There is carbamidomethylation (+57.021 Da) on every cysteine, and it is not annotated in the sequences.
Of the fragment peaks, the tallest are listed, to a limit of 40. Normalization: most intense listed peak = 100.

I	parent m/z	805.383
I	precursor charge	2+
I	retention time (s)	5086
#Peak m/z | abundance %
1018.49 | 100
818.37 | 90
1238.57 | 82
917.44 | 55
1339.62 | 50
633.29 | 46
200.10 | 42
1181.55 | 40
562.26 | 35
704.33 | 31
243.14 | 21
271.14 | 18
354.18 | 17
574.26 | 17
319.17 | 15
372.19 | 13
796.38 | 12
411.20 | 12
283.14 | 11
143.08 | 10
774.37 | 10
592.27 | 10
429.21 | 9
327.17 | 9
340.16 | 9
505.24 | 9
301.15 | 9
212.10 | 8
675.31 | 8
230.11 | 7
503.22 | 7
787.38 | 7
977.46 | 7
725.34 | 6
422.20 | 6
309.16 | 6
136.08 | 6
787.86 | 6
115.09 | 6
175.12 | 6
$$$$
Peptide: AAGATGYTVNAAGGEGSR [confident, 99%]
Modified residues: none
Calculated mass: 1608.7492 Da
Backbone bonds with an ion: 14 of 17
Order not shown by the fragments: G14-E15, G16-S17
Annotation:
ion	m/z
y11	1018.49
y9	818.37
y13	1238.57
y10	917.44
y14	1339.62
y7	633.29
b3	200.10
y12	1181.55
y6	562.26
y8	704.33
a4	243.14
b4	271.14
b5-H2O	354.18
b7-H2O	574.26
y3	319.17
b5	372.19
precursor-H2O++	796.38
b6-H2O	411.20
b2	143.08
b9-H2O	774.37
b7	592.27
b6	429.21
y5	505.24
AGAT internal	301.15
GAT-H2O internal	212.10
b8-H2O	675.31
GAT internal	230.11
b11	977.46
y16-H2O++	725.34
immonium Y	136.08
a2	115.09
y1	175.12

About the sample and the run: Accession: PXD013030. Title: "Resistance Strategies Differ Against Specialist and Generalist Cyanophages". The sample: organism: Synechococcus; treatment: cyanophage infection. Cleaved with trypsin. Spectra from Q Exactive, fragmentation method HCD.